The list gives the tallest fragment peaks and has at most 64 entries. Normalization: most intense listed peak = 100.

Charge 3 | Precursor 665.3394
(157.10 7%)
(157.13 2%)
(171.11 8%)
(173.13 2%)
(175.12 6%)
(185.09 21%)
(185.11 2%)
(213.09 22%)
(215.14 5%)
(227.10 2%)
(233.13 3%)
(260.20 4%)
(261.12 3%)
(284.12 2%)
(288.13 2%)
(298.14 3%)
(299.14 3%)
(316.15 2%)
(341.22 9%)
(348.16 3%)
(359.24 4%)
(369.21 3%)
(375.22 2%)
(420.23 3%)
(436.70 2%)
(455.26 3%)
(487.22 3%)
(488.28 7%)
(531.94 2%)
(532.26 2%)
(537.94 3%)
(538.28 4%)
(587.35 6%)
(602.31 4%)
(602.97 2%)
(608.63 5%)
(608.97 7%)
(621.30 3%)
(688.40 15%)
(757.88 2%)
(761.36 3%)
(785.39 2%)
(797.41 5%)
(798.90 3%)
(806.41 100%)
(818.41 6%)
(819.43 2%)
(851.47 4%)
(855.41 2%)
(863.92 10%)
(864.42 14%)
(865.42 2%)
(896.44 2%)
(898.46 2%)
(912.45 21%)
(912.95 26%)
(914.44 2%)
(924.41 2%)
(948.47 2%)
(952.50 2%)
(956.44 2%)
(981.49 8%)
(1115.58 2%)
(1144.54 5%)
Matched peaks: y13++ = 806.41, y15++ iso1 = 912.95, internal-PD = 213.09, y15++ = 912.45, internal-PD-CO = 185.09, y6 = 688.40, y14++ iso1 = 864.42, y14++ = 863.92, b2 = 171.11, y4 = 488.28, y15+++ iso1 = 608.97, y5 = 587.35, y1 = 175.12, y15+++ = 608.63, y13-H2O++ = 797.41, y3 = 359.24, y7 = 851.47, internal-PY = 261.12, internal-PY-CO = 233.13, b8 = 914.44, y12++ = 757.88, y8 = 952.50, y14-NH3++ = 855.41, internal-APD = 284.12
Top hit: VAPDPYRDQTYTVEAIR - 0.99
Modifications: none | Elemental formula: C88H136N24O29 | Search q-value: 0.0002 | Organism: Aquifex aeolicus | Neutral mass: 1992.996 Da | Stretches of unproven order: V1-A2, Y6-D8, A15-I16

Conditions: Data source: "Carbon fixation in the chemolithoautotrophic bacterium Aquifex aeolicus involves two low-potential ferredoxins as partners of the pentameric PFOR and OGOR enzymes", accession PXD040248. In terms of species, the sample is from Aquifex aeolicus. The sample: strain: VF5; material: cells; medium: SME mineral medium with thiosulfate under H2/CO2; time: late exponential phase; extract: total protein extract (5% SDS), S-Trap digestion. Proteolysis: trypsin. Mass spectrometer Q Exactive, fragmentation HCD.